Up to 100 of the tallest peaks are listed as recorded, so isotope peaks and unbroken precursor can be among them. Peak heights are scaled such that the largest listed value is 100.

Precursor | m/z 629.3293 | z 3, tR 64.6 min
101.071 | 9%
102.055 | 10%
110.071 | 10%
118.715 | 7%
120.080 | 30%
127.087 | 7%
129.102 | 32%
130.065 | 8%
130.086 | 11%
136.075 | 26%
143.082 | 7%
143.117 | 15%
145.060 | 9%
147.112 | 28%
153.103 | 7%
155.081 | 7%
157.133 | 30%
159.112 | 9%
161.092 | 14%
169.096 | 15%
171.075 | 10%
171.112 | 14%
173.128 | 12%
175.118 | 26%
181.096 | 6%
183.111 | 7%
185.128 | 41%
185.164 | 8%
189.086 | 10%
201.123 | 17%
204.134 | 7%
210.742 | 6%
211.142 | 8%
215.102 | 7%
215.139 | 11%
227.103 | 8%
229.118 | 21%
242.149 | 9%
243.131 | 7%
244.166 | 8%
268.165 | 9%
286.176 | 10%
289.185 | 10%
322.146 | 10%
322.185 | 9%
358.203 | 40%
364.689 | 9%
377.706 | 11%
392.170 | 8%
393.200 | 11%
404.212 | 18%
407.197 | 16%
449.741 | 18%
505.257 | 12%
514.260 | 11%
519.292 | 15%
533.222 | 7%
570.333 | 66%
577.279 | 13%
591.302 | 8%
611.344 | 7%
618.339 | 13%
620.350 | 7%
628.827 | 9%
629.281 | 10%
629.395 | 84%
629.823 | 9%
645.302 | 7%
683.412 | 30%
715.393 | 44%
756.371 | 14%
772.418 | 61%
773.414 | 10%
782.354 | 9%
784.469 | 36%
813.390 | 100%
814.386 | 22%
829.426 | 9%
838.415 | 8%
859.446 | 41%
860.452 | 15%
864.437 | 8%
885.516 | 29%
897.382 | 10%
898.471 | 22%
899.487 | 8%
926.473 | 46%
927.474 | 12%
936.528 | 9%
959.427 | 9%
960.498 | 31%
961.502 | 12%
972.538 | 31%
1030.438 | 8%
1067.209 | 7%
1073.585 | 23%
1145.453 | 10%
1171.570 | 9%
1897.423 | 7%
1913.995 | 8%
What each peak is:
813.390,b7
772.418,y8
926.473,b8
715.393,y7
859.446,y9
358.203,y7^2
129.102,y1-18
960.498,y10
147.112,y1
1073.585,y11
814.386,b7 isotope
404.212,y4
201.123,y2-17
407.197,b7^2
860.452,y9 isotope
756.371,b6
618.339,y6
577.279,b11-18^2
505.257,b9-18^2
961.502,y10 isotope
927.474,b8 isotope
514.260,b9^2
130.086,y1-17
377.706,y8-18^2
322.146,b5^2
289.185,y3
102.055,immonium E
1171.570,b11
829.426,y16^2
Assignment: PMREELGITSGPTIDAAK - high, 98%
Molecular formula: C80H136N22O28S
Error: +2.4 ppm
Bonds covered: 12 of 17

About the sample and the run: The sample was sourced from Marchantia polymorpha. Conditions of this sample: run type: fraction series; material: thallus with rhizoids; pooled conditions: Tak-1, Tak-2, Mpfer-1, Mpmri-1; extract: strong cation exchange fractionation; fraction: SCX fraction 7. For digestion, trypsin was used. MS/MS on Q Exactive Plus, fragmentation by HCD.